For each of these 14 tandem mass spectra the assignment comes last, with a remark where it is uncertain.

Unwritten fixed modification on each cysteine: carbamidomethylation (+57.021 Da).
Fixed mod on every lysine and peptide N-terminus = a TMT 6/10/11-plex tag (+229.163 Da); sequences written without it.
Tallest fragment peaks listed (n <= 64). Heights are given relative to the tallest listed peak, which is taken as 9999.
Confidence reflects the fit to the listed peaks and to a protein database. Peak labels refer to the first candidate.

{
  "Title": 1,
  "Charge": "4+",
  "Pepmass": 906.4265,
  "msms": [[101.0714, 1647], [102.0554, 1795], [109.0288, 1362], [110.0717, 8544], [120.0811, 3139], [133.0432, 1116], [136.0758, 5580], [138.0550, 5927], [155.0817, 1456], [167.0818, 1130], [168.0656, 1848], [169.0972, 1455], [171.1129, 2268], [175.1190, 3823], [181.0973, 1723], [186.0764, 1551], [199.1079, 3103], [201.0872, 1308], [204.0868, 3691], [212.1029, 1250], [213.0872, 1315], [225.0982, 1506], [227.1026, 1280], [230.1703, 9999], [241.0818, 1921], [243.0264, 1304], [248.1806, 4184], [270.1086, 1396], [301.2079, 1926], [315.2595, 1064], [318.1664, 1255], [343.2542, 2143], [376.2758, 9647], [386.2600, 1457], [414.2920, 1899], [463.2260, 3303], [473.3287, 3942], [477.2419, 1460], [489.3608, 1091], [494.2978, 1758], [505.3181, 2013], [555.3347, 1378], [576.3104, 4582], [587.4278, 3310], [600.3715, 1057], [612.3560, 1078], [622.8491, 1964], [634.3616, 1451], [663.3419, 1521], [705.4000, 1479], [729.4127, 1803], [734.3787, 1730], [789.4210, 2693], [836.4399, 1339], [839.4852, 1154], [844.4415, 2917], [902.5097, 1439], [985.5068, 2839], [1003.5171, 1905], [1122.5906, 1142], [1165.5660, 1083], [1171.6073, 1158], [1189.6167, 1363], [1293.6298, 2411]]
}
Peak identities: none made
Sequences that fit: unidentified
Precursor neutral mass: 3621.677 Da

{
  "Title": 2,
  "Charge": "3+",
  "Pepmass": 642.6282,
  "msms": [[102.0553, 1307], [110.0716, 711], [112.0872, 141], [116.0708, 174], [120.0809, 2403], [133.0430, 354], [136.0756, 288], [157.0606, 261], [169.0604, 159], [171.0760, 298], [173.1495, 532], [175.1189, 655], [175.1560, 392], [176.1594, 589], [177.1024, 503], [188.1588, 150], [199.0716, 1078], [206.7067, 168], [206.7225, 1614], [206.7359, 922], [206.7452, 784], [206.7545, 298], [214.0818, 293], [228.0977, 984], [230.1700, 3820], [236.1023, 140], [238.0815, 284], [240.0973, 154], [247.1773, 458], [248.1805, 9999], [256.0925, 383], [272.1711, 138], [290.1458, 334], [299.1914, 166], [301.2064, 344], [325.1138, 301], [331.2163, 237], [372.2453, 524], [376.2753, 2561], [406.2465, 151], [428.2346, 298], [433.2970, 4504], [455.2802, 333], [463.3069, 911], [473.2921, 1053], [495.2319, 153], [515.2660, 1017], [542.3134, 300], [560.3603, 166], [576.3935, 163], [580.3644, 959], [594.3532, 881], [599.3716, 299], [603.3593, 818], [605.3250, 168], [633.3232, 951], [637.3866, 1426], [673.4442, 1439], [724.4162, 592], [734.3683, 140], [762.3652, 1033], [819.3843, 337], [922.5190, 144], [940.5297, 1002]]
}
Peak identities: {"imm(E)": 102.06, "imm(F)": 120.08, "imm(C(cam))": 133.04, "tag ion": 230.17, "b1": 301.21, "b2": 372.25, "y1": 376.28, "y2": 433.30, "b3-H2O": 455.28, "b3": 473.29, "y3": 580.36, "a4": 605.33, "b4": 633.32, "y4": 637.39, "y5": 724.42, "a5": 734.37, "b5": 762.37, "b6": 819.38}
Sequences that fit:
* AATCEGS(+79.97)ESSGFGK (60%)
* AATCEGSES(+79.97)SGFGK (35%)
Too few site-determining ions to place the modification firmly.
Precursor neutral mass: 1924.863 Da

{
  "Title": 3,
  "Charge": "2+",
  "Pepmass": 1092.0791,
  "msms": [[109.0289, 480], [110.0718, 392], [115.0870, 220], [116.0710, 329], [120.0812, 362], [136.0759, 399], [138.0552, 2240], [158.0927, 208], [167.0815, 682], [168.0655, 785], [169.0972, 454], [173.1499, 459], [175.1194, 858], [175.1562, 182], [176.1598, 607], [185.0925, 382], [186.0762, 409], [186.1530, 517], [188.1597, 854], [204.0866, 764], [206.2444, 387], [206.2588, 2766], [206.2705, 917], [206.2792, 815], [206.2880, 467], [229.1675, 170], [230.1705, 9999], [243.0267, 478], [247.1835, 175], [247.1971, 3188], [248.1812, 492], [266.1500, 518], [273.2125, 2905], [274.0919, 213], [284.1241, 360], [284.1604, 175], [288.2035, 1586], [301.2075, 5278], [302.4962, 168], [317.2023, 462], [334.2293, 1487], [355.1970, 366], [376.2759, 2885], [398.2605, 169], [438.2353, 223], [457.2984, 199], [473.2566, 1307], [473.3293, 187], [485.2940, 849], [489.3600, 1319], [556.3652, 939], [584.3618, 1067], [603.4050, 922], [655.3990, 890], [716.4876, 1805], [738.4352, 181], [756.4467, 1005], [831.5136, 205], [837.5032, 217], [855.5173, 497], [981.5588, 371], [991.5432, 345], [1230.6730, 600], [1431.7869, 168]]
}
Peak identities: {"tag ion": 230.17, "int(PSV-H2O)": 266.15, "a1": 273.21, "int(PSV)": 284.16, "b1": 301.21, "int(PSVA)": 355.20, "y1": 376.28, "b2": 398.26, "a3": 457.30, "b3": 485.29, "y2": 489.36, "a4": 556.37, "b4": 584.36, "y3": 603.41, "b5": 655.40, "y4": 716.49, "b6-H2O": 738.44, "b6": 756.45, "y5": 831.51, "b7-H2O": 837.50, "b7": 855.52, "b9-H3PO4": 981.56, "y6": 991.54, "y9-H3PO4": 1230.67}
Sequences that fit:
* APSVATVGS(+79.97)ICDLNLK (99%)
Modified residues: phosphorylation on S9
Formula: C86[13C]8H162N21[15N]2O31PS
Calculated monoisotopic mass: 2182.1475 Da
Precursor error: -1.7 ppm
Precursor neutral mass: 2182.144 Da

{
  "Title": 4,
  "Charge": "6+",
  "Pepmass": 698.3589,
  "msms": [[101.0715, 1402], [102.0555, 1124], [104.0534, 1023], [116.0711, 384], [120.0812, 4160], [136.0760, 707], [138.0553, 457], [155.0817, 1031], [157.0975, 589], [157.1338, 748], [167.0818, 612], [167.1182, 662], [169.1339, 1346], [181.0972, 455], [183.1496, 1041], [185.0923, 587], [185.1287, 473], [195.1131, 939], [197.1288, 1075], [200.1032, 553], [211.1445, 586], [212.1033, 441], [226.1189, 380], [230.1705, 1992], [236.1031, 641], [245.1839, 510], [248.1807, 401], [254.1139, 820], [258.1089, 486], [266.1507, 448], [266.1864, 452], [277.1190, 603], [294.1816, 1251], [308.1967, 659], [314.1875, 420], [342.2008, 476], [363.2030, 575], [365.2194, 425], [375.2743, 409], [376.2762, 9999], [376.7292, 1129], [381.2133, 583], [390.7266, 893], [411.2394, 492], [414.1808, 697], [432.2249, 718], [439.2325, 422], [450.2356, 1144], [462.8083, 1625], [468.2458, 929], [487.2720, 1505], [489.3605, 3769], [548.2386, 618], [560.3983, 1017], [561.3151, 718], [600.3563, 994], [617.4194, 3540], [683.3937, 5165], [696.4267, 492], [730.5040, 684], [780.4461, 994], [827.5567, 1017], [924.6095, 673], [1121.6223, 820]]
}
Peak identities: none made
Sequences that fit: not identified
Precursor neutral mass: 4184.110 Da

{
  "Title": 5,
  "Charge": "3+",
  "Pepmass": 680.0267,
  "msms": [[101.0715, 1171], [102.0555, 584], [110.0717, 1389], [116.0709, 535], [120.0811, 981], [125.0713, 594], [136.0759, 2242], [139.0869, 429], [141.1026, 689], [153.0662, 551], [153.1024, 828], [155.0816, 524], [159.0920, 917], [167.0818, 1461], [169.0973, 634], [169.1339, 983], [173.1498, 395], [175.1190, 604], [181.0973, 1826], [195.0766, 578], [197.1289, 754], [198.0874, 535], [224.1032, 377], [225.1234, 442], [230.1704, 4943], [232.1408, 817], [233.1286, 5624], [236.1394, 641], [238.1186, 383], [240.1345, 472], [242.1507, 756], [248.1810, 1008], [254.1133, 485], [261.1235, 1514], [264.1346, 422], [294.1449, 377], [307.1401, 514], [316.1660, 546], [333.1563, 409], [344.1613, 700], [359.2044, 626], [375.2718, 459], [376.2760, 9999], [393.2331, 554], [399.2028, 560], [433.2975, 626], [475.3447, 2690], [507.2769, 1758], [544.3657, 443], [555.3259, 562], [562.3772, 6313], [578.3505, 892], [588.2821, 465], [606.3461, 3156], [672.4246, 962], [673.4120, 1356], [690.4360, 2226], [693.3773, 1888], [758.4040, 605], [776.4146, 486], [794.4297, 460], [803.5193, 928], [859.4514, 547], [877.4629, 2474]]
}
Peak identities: {"imm(Q)": 101.07, "imm(Y)": 136.08, "tag ion": 230.17, "int(PY-CO)": 233.13, "int(LQ)": 242.15, "int(PY)": 261.12, "y1": 376.28, "b1": 393.23, "y2": 475.34, "b2": 507.28, "y3-H2O": 544.37, "y3": 562.38, "a3": 578.35, "b3": 606.35, "y4-H2O": 672.42, "y4-NH3": 673.41, "y4": 690.44, "b4": 693.38, "b5-H2O": 776.41, "b5": 794.43, "y5": 803.52, "b6-H3PO4": 877.46}
Sequences that fit:
* YNVSTT(+79.97)PYLQSVK (90%)
Modified residues: phosphorylation on T6
Formula: C84[13C]8H147N18[15N]2O29P
Calculated monoisotopic mass: 2037.0590 Da
Precursor error: -0.3 ppm
Precursor neutral mass: 2037.058 Da

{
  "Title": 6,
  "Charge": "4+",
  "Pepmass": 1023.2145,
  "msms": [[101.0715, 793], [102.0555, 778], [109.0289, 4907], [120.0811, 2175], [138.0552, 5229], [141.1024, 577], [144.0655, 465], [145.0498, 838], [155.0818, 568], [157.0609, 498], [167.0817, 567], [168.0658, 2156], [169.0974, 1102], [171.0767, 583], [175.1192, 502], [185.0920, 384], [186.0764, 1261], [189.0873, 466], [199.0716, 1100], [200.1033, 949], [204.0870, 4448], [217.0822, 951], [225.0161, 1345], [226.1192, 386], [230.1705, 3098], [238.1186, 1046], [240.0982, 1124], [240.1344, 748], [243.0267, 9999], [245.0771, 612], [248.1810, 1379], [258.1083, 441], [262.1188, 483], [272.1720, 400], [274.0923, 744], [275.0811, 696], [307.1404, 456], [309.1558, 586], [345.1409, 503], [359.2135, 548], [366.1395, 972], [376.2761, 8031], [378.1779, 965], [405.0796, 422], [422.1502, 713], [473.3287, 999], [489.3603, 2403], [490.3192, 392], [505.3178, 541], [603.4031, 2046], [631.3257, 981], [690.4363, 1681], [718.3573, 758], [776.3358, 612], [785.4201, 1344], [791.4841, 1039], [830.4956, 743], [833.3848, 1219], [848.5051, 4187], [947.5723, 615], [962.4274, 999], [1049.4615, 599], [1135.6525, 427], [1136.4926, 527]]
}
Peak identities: none made
Sequences that fit: unassigned
Precursor neutral mass: 4088.829 Da

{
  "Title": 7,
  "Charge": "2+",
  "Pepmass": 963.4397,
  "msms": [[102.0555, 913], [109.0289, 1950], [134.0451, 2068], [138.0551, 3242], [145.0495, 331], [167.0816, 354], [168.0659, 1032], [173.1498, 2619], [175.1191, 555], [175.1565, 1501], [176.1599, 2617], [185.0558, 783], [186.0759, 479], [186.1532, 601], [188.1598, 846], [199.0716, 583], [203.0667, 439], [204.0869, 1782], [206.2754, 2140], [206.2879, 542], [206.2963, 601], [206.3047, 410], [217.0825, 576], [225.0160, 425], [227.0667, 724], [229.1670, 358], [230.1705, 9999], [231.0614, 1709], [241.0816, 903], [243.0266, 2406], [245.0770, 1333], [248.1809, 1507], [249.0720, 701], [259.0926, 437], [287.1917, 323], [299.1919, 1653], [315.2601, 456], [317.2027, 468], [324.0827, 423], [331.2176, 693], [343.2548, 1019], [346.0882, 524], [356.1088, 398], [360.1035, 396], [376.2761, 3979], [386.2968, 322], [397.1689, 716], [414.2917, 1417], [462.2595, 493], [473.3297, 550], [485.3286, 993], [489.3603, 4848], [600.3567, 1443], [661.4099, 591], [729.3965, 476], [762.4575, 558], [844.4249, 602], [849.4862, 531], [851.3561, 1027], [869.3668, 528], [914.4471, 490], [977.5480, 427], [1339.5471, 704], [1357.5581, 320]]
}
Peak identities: {"tag ion": 230.17, "y1": 376.28, "b1": 397.17, "b2-H3PO4": 462.26, "y2": 489.36, "y4": 661.41, "y5": 762.46, "y6": 849.49, "b5-H3PO4": 851.36, "parent-H3PO4^2+": 914.45, "y7": 977.55, "b10-H3PO4": 1339.55}
Sequences that fit:
* S(+79.97)YCNDQSTGDIK (99%)
Modified residues: phosphorylation on S1
Formula: C71[13C]8H127N18[15N]2O31PS
Calculated monoisotopic mass: 1924.8644 Da
Precursor error: +0.3 ppm
Precursor neutral mass: 1924.865 Da

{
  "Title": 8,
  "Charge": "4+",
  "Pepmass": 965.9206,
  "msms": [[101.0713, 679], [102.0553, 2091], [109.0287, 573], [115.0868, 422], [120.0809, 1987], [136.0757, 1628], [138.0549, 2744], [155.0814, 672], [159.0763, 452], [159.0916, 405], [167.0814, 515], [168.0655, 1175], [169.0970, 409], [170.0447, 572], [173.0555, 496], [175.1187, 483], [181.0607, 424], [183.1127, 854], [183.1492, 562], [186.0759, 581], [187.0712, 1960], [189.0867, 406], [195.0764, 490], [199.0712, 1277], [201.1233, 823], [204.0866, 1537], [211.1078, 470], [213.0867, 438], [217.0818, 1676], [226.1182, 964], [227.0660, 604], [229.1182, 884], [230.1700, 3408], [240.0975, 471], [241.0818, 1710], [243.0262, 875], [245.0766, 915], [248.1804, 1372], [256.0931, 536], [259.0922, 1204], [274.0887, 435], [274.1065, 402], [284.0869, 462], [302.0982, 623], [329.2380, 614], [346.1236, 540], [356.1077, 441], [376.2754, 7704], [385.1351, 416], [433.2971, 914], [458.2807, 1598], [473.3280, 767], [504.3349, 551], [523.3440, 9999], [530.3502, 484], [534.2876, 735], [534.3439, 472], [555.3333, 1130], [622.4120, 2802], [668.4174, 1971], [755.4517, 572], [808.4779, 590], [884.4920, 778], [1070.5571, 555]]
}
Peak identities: none made
Sequences that fit: no peptide assigned
Precursor neutral mass: 3859.653 Da

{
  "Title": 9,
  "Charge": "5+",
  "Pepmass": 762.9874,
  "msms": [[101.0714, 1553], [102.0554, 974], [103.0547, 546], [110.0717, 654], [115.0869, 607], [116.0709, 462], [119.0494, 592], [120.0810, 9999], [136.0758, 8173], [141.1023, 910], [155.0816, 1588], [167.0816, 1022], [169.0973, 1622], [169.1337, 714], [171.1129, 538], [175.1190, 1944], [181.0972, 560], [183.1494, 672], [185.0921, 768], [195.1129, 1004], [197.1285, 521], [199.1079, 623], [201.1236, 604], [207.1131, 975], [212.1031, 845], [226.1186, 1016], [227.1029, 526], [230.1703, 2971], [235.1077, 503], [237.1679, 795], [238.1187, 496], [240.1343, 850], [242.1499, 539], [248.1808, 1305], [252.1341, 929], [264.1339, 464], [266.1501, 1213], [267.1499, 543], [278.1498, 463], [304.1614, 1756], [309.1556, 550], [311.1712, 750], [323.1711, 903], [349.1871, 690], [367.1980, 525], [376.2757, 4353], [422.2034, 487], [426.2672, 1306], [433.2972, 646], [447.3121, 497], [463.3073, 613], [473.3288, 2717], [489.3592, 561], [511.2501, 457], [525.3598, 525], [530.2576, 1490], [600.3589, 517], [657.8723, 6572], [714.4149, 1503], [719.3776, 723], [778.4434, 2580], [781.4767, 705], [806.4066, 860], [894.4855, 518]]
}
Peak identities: none made
Sequences that fit: unknown
Precursor neutral mass: 3809.901 Da

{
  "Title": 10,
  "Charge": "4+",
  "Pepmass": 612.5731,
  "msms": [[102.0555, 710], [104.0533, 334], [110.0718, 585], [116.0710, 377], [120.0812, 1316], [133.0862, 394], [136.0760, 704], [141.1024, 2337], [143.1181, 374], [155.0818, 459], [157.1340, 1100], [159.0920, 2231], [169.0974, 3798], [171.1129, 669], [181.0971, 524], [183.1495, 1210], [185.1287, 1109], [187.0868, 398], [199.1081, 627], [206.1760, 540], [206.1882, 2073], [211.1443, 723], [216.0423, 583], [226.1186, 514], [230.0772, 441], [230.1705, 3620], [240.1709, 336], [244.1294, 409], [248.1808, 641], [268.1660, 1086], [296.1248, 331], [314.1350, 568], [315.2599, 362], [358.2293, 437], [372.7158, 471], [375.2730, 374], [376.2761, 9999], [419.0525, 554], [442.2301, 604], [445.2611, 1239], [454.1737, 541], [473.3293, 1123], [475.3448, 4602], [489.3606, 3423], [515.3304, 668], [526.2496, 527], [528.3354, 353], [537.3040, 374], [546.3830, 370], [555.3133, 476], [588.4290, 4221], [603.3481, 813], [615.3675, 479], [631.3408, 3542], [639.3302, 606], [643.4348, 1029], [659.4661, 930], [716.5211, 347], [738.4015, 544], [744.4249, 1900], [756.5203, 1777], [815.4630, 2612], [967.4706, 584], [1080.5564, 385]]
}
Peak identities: none made
Sequences that fit: no confident match
Precursor neutral mass: 2446.263 Da

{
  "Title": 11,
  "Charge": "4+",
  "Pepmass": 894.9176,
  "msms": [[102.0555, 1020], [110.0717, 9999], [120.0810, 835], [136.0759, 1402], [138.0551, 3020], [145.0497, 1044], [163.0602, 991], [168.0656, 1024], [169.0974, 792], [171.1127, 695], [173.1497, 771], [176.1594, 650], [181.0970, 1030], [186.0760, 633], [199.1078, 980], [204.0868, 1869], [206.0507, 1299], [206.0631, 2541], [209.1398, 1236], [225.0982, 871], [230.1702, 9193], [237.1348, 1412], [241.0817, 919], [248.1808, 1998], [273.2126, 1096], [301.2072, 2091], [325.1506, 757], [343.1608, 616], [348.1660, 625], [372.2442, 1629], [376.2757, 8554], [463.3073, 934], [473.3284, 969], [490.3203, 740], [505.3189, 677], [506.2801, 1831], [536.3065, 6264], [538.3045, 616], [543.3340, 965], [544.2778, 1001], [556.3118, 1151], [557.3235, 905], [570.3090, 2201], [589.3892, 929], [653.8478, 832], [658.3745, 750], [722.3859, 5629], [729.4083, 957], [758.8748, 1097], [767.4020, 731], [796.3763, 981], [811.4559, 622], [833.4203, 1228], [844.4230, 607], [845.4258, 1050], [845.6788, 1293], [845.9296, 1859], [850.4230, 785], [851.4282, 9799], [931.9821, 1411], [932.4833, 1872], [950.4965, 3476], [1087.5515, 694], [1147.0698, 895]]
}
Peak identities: none made
Sequences that fit: none found
Precursor neutral mass: 3575.641 Da

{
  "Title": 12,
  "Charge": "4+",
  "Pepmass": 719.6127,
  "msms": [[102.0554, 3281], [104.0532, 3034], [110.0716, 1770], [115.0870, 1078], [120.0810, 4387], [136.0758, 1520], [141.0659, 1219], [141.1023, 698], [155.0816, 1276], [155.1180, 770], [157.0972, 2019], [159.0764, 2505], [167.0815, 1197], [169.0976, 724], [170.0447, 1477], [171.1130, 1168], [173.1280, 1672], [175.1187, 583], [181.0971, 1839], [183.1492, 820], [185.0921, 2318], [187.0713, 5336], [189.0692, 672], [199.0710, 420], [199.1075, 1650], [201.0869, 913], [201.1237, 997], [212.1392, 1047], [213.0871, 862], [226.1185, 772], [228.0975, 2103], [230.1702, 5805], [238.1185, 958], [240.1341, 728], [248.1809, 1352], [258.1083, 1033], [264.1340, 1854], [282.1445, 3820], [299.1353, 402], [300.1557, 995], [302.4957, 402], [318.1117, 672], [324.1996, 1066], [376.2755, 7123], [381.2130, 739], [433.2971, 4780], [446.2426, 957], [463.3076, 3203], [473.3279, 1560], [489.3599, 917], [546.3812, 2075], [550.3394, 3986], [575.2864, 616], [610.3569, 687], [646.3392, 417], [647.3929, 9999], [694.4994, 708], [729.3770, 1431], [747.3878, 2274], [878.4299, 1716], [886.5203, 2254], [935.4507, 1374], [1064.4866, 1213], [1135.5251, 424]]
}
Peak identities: none made
Sequences that fit: no confident match
Precursor neutral mass: 2874.422 Da

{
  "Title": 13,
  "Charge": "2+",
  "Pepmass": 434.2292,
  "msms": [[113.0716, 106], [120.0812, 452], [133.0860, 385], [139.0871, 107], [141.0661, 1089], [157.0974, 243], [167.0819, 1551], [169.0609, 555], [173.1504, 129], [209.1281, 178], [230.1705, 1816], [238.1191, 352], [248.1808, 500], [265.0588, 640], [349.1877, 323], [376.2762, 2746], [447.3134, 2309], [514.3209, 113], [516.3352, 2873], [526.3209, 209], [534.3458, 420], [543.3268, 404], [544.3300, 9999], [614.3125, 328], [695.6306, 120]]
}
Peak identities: none made
Sequences that fit: no confident match
Precursor neutral mass: 866.444 Da

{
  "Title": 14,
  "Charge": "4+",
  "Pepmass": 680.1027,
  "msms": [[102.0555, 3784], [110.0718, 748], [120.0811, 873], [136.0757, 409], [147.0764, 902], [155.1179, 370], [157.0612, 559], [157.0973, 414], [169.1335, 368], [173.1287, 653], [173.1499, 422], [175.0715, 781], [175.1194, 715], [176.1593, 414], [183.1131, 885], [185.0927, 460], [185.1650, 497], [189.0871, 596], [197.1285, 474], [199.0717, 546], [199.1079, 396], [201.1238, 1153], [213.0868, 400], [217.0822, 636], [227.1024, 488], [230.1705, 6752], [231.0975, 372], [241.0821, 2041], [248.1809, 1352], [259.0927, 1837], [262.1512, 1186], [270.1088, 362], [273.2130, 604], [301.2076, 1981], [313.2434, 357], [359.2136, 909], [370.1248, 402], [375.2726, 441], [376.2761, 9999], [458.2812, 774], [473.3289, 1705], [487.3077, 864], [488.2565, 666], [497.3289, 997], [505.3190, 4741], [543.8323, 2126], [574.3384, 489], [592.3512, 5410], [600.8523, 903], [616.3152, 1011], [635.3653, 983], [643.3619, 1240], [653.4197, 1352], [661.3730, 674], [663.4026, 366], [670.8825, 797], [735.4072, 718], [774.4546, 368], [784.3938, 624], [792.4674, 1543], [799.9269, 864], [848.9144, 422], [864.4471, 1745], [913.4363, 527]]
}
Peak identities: {"imm(E)": 102.06, "int(SS-CO)": 147.08, "int(SS-H2O)": 157.06, "int(LS-CO)": 173.13, "int(SS)": 175.07, "int(LS-H2O)": 183.11, "int(SE-CO)": 189.09, "int(SE-H2O)": 199.07, "int(LS)": 201.12, "int(SE)": 217.08, "tag ion": 230.17, "int(EE-CO)": 231.10, "int(EE-H2O)": 241.08, "int(EE)": 259.09, "b1": 359.21, "y1": 376.28, "y2-H2O": 487.31, "b2": 488.26, "y2": 505.32, "b5^2+": 543.83, "y3-H2O": 574.34, "y3": 592.35, "b6^2+": 600.85, "b3": 616.32, "b7-H3PO4^2+": 635.37, "y4-H2O": 661.37, "b8-H3PO4^2+": 670.88, "b9-H3PO4^2+": 735.41, "y5-H2O": 774.45, "b9^2+": 784.39, "y5": 792.47, "b10-H3PO4^2+": 799.93, "b10^2+": 848.91, "b11-H3PO4^2+": 864.45, "b11^2+": 913.44}
Sequences that fit:
* EEQLKNS(+79.97)AEEEVLSSEK as its M+1 isotope (99%)
Modified residues: phosphorylation on S7
Formula: C104[13C]12H194N24[15N]3O44P
Calculated monoisotopic mass: 2715.3824 Da
Precursor neutral mass: 2716.382 Da (M+1 peak)

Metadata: Sample species: Homo sapiens. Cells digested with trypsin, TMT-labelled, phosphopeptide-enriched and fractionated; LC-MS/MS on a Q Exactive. Data were collected on Q Exactive.